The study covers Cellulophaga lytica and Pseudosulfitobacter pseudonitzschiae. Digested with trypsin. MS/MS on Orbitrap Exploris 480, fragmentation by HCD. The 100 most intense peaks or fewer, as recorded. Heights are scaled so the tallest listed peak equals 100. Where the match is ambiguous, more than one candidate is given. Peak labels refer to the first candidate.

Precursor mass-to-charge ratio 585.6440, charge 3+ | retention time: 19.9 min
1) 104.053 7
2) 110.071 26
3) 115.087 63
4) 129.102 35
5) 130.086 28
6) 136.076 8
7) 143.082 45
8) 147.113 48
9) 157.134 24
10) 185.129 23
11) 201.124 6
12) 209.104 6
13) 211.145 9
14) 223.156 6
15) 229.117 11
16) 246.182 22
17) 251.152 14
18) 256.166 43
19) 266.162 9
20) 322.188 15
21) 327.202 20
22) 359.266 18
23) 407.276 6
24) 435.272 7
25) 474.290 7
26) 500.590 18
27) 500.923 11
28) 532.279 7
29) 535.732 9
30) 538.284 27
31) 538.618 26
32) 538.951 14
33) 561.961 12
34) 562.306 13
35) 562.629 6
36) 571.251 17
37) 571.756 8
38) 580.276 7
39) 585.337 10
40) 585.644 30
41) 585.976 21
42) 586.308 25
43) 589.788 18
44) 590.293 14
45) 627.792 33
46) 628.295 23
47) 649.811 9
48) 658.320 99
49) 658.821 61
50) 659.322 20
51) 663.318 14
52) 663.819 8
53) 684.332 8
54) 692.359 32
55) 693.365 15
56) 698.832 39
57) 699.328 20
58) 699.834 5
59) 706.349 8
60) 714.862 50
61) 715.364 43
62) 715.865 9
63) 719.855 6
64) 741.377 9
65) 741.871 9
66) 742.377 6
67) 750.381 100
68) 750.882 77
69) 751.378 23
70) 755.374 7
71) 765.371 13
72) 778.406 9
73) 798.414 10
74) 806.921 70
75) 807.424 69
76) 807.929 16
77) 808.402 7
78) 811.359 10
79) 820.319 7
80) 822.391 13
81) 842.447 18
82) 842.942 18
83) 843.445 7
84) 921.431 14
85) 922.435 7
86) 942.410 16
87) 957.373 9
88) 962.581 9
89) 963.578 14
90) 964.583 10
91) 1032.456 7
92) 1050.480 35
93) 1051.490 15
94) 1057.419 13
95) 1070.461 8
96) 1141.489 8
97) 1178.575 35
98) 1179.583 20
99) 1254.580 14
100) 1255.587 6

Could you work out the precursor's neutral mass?
It comes to 1753.910 Da, via (m/z − 1.00728) × 3.

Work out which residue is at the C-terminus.
K, lysine.

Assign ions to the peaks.
y1 at 147.113 | y2 at 246.182 | y3 at 359.266 | y4 at 474.290 | y6 at 692.359 | y8 at 921.431 | y9 at 1050.480 | y10 at 1178.575 | y10²⁺ at 589.788 | y11²⁺ at 658.320 | y12²⁺ at 714.862 | y13²⁺ at 750.381 | y13³⁺ at 500.590 | y14²⁺ at 806.921 | y14³⁺ at 538.284 | y15²⁺ at 842.447 | y15³⁺ at 561.961 | b2 at 143.082 | b3 at 256.166 | b4 at 327.202 | b10²⁺ at 532.279 | b13²⁺ at 698.832 | b14²⁺ at 755.374 | y1-H2O at 129.102 | y1-NH3 at 130.086 | y9-H2O at 1032.456 | y11-NH3²⁺ at 649.811 | y12-NH3²⁺ at 706.349 | y13-H2O²⁺ at 741.377 | y13-NH3²⁺ at 741.871 | y14-NH3²⁺ at 798.414 | a2 at 115.087 | prec³⁺ at 585.644 | AL-CO internal at 157.134 | AL internal at 185.129 | DI-CO internal at 201.124 | LH-CO internal at 223.156 | DI internal at 229.117 | LH internal at 251.152 | HK internal at 266.162 | ALH internal at 322.188 | LALH internal at 435.272 | Imm-M at 104.053 | Imm-H at 110.071 | y13³⁺ M+1 at 500.923 | y14³⁺ M+1 at 538.618 | y14³⁺ M+2 at 538.951 | prec³⁺ M+1 at 585.976 | prec³⁺ M+2 at 586.308 | y10²⁺ M+1 at 590.293 | y11²⁺ M+1 at 658.821 | y11²⁺ M+2 at 659.322 | y6 M+1 at 693.365 | b13²⁺ M+1 at 699.328 | b13²⁺ M+2 at 699.834 | y12²⁺ M+1 at 715.364 | y12²⁺ M+2 at 715.865 | y13-NH3²⁺ M+1 at 742.377 | y13²⁺ M+1 at 750.882 | y13²⁺ M+2 at 751.378 | y14²⁺ M+1 at 807.424 | y14²⁺ M+2 at 807.929 | y15²⁺ M+1 at 842.942 | y15²⁺ M+2 at 843.445 | y8 M+1 at 922.435 | y9 M+1 at 1051.490 | y10 M+1 at 1179.583

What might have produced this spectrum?
AALALHKENDSMDIVK (99%)